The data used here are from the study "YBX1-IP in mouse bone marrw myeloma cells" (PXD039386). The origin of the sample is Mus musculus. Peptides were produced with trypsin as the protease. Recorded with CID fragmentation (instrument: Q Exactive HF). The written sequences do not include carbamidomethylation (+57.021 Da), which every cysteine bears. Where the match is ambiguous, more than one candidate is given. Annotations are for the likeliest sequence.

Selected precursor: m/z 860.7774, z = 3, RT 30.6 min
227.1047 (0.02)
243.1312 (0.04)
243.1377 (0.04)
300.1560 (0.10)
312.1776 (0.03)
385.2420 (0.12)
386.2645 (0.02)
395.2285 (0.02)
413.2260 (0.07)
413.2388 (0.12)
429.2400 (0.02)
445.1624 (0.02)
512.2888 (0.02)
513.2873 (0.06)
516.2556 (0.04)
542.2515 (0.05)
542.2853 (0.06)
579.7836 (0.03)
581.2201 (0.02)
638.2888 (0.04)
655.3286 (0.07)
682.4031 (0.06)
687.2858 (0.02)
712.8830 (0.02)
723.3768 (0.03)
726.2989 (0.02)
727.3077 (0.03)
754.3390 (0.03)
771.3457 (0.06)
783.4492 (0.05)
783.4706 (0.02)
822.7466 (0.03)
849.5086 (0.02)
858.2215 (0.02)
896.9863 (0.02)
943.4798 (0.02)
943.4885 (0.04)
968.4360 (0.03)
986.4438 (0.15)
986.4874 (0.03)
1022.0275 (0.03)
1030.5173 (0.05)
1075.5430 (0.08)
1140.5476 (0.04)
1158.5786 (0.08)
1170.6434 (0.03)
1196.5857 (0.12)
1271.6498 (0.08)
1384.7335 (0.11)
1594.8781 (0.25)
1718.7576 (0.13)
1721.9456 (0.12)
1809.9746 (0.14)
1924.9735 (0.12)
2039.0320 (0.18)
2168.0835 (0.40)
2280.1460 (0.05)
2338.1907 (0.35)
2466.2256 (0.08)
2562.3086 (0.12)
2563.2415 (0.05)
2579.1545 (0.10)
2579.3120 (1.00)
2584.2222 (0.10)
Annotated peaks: 312.1776 y2, 413.2260 y3, 512.2888 y4, 682.4031 y6, 783.4492 y7, 943.4798 y8, 1030.5173 y9, 1158.5786 y10, 579.7836 y10++, 1271.6498 y11, 1384.7335 y12, 1594.8781 y14, 1809.9746 y16, 1924.9735 y17, 2039.0320 y18, 2338.1907 y21, 243.1312 b2, 300.1560 b3, 413.2388 b4, 542.2853 b5, 771.3457 b7, 986.4438 b9, 1196.5857 b11, 2168.0835 b20, 1140.5476 y10-H2O, 896.9863 y16-NH3++, 1075.5430 y19-H2O++, 395.2285 b4-H2O, 754.3390 b7-NH3, 968.4360 b9-H2O, 385.2420 a4
Top candidate: LEGIENDSQPILLQSCTGLVTHR, 99%
PTMs: only the fixed ones; Error: +3.5 ppm; Intensity explained: 55%; Observed mass: 2579.310 Da